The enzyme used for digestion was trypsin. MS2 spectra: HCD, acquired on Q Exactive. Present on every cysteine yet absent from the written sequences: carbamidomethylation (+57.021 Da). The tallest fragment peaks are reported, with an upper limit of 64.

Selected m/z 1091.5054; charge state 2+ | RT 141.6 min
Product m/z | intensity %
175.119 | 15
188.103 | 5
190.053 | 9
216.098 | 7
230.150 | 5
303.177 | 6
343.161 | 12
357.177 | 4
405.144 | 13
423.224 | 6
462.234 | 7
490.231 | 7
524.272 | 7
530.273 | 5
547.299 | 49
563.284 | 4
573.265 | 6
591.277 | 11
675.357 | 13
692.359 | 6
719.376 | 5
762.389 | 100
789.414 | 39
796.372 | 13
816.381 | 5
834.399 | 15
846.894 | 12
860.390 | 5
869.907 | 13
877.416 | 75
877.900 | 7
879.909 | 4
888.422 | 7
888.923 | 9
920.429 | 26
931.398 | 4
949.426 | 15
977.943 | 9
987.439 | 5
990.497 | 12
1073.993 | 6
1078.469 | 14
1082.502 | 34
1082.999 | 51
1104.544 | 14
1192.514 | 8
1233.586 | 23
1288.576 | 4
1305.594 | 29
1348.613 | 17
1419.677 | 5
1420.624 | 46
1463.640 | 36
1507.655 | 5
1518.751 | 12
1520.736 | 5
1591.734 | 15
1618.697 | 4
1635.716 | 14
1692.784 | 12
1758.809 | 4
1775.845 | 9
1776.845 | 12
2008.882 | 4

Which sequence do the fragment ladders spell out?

For precursor m/z 1091.5054 and charge 2+: neutral mass 2180.996 Da.

The y series goes from the C-terminus, and its starting value is water plus a proton (19.018):
y1 175.119: +156.101 = R
y2 303.177: +128.058 = Q
y4 547.299: +244.122 = a gap that fits F + P, or L/I + M (order open)
y5 675.357: +128.058 = Q
y6 762.389: +87.032 = S
y7 877.416: +115.027 = tentatively D
y8 990.497: +113.081 = L/I
y9 1104.544: +114.047 = N
y10 1233.586: +129.042 = E
y11 1348.613: +115.027 = D
y12 1463.640: +115.027 = D
y13 1591.734: +128.094 = K
y14 1692.784: +101.050 = T
From the last y ion up to MH+: 489.22 = a gap (residues unknown)

From a start of one proton (1.007), the b ions read from the N-terminal end:
b 343.161: +342.154 = a gap (residues unknown)
b 490.231: +147.070 = F
b 591.277: +101.046 = T
b 719.376: +128.099 = K
b 834.399: +115.023 = D
b 949.426: +115.027 = D
b 1078.469: +129.043 = E
b 1192.514: +114.045 = N
b 1305.594: +113.080 = L/I
b 1420.624: +115.030 = tentatively D
b 1507.655: +87.031 = S
b 1635.716: +128.061 = Q

Result: [342.154]FTKDDENL[115.030]SQ[244.122]QR, incomplete where a mass is shown. I and L are not distinguished.

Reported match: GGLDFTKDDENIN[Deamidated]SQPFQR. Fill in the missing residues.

Gap 342.154 -> GGLD (342.154)
Gap 115.030 -> N[Deamidated] (115.027)
Gap 244.122 -> PF (244.121)
Peptide mass: 2180.997 Da (calculated).

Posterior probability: 99%
Identified fragments: 175.119 = y(1), 188.103 = SQ-CO internal, 216.098 = SQ internal, 230.150 = TK internal, 303.177 = y(2), 343.161 = b(4), 357.177 = ENI internal, 462.234 = a(5), 490.231 = b(5), 530.273 = y(4)-NH3, 547.299 = y(4), 563.284 = a(6), 573.265 = b(6)-H2O, 591.277 = b(6), 675.357 = y(5), 719.376 = b(7), 762.389 = y(6), 796.372 = y(13)++, 816.381 = b(8)-H2O, 834.399 = b(8), 846.894 = y(14)++, 860.390 = y(7)-NH3, 877.416 = y(7), 920.429 = y(15)++, 949.426 = b(9), 977.943 = y(16)++, 990.497 = y(8), 1078.469 = b(10), 1082.502 = precursor-H2O++, 1082.999 = precursor-NH3++, 1104.544 = y(9), 1192.514 = b(11), 1233.586 = y(10), 1288.576 = b(12)-NH3, 1305.594 = b(12), 1348.613 = y(11), 1420.624 = b(13), 1463.640 = y(12), 1507.655 = b(14), 1591.734 = y(13), 1618.697 = b(15)-NH3, 1635.716 = b(15), 1692.784 = y(14)